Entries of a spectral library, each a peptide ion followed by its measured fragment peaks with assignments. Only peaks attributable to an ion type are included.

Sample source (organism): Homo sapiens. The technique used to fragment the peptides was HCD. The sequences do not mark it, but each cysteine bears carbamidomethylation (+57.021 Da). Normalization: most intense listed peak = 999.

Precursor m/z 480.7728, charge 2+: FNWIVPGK
120.082 531 F immonium
129.103 25 y1-H2O
130.088 20 y1-NH3
147.114 67 y1
155.083 12 PG internal
159.093 129 W immonium
169.134 11 VP-CO internal
186.126 14 y2-H2O
197.130 19 VP internal
204.136 115 y2
234.126 23 a2
245.094 117 b2-NH3
262.121 272 b2
272.177 52 WI-CO internal
273.137 20 NW-CO internal
283.179 65 y3-H2O
300.173 48 WI internal
301.134 25 NW internal
301.190 999 y3
341.705 13 y6-NH3²⁺
399.242 12 WIV internal
400.259 308 y4
414.217 51 NWI internal
431.174 53 b3-NH3
448.200 94 b3
472.258 14 p-NH3²⁺
513.346 92 y5
699.423 163 y6
813.473 51 y7
Match probability: 99%

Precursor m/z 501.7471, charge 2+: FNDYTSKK
120.081 999 F immonium
129.102 175 y1-H2O
130.087 27 y1-NH3
136.076 69 Y immonium
147.113 80 y1
198.124 16 SK-H2O internal
216.135 84 SK internal
230.078 26 ND internal
234.123 54 a2
245.093 91 b2-NH3
262.119 141 b2
275.209 50 y2
362.240 72 y3
377.145 120 b3
419.702 24 y7-NH3²⁺
428.214 26 y7²⁺
463.288 154 y4
493.234 96 p-NH3²⁺
626.349 156 y5
723.368 49 y6-H2O
741.378 445 y6
837.403 22 y7-H2O
838.393 136 y7-NH3
855.421 369 y7
Match probability: 99%

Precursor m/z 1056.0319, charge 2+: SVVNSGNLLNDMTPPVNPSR
159.112 49 a2
175.118 62 y1
187.107 65 b2
202.082 20 NS internal
214.117 29 VN internal
286.175 26 b3
301.149 28 VNS internal
359.202 282 y3
373.144 21 NSGN internal
456.222 26 y4-NH3
473.245 242 y4
641.289 30 b7-NH3
658.312 20 b7
669.367 74 y6
748.408 20 y7-H2O
749.397 54 y7-NH3
753.386 42 b8-H2O
754.373 60 b8-NH3
766.418 999 y7
771.398 61 b8
849.453 19 y8-H2O
850.440 20 y8-NH3
867.464 172 y8
1096.529 22 b11-NH3
1210.551 23 y11-NH3
1227.575 273 y11
1327.636 21 b13-H2O
1340.657 181 y12
1345.637 24 b13
1346.639 24 b13 13C
1453.738 60 y13
1567.790 30 y14
1624.805 63 y15
1711.823 41 y16
Match probability: 99%

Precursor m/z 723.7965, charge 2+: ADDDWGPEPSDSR
159.078 65 a2
159.093 235 W immonium
175.120 50 y1
187.073 140 b2
227.104 38 PE internal
231.063 36 DD internal
262.153 282 y2
274.121 35 DW-CO internal
284.126 27 GPE internal
302.100 93 b3
302.116 32 DW internal
346.090 55 DDD internal
394.185 48 y7²⁺
417.126 195 b4
561.266 454 y5
575.213 162 a5
585.197 24 b5-H2O
603.208 119 b5
642.219 27 b6-H2O
660.230 90 b6
690.310 38 y6
787.363 592 y7
826.373 25 y8-H2O
844.385 999 y8
1030.465 142 y9
1145.494 36 y10
Match probability: 99%